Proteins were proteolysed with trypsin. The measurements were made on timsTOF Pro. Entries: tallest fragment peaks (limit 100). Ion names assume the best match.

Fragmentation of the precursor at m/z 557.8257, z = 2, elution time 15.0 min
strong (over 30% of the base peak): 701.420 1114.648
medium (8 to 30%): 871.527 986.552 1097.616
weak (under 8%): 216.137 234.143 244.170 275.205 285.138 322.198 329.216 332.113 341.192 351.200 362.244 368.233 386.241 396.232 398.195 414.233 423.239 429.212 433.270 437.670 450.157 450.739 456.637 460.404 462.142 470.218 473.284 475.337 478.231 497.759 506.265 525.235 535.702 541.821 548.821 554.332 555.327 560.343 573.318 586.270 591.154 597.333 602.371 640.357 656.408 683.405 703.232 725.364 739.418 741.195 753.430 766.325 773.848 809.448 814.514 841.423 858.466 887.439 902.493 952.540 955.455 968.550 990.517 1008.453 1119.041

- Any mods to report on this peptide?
  No, nothing to report.

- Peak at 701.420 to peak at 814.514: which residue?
  For a gap of 113.094, the match is leucine or isoleucine (L/I), with residue mass 113.084.

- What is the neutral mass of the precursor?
  Multiplying (m/z − 1.00728) by 2 gives a neutral mass of 1113.637 Da.

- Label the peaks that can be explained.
  216.137: a2 | 275.205: y2 | 329.216: ISK internal | 362.244: y3 | 386.241: a4 | 396.232: b4-H2O | 414.233: b4 | 548.821: parent-H2O++ | 683.405: y6-H2O | 701.420: y6 | 814.514: y7 | 871.527: y8 | 968.550: b9 | 986.552: y9 | 1114.648: parent

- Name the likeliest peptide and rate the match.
  KDGLPEISKK (0.99)

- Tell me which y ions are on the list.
  y2, y3, y6, y7, y8 and y9.

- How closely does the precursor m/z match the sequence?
  The m/z calculates to 557.8270, so the error is -2.3 ppm.